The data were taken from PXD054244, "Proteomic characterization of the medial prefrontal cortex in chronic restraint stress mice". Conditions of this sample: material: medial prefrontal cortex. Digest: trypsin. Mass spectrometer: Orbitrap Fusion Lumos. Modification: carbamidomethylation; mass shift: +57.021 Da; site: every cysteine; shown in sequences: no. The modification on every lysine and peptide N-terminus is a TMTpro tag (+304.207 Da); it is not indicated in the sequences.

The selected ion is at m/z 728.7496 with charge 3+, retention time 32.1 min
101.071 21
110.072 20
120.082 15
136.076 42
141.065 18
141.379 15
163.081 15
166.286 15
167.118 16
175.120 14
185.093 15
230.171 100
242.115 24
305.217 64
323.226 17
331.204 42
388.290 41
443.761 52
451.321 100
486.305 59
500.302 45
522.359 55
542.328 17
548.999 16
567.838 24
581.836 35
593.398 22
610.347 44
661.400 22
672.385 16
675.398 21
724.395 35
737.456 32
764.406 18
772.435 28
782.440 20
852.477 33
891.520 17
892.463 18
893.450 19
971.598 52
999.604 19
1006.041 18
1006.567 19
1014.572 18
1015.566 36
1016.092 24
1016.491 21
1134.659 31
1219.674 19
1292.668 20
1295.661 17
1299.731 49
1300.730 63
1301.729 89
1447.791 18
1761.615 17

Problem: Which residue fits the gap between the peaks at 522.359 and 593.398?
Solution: The two peaks differ by 71.039; this matches alanine (A), residue mass 71.037.

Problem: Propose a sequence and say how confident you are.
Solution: RAEQPLYGLDGSAAK
Confidence: 99%
Competing matches: none found

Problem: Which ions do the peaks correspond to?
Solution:
m/z 101.071: imm. Q
m/z 136.076: imm. Y
m/z 305.217: whole tag
m/z 331.204: b3(2+)
m/z 443.761: b5(2+)
m/z 451.321: y1
m/z 500.302: b6(2+)
m/z 522.359: y2
m/z 581.836: b7(2+)
m/z 593.398: y3
m/z 610.347: b8(2+)
m/z 661.400: b3
m/z 724.395: b10(2+)
m/z 737.456: y5
m/z 772.435: b4-NH3
m/z 852.477: y6
m/z 971.598: a6
m/z 999.604: b6
m/z 1219.674: b8
m/z 1447.791: b10

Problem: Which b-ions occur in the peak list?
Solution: b3, b5, b6, b7, b8 and b10.

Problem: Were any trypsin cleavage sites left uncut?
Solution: missed=1; after R1.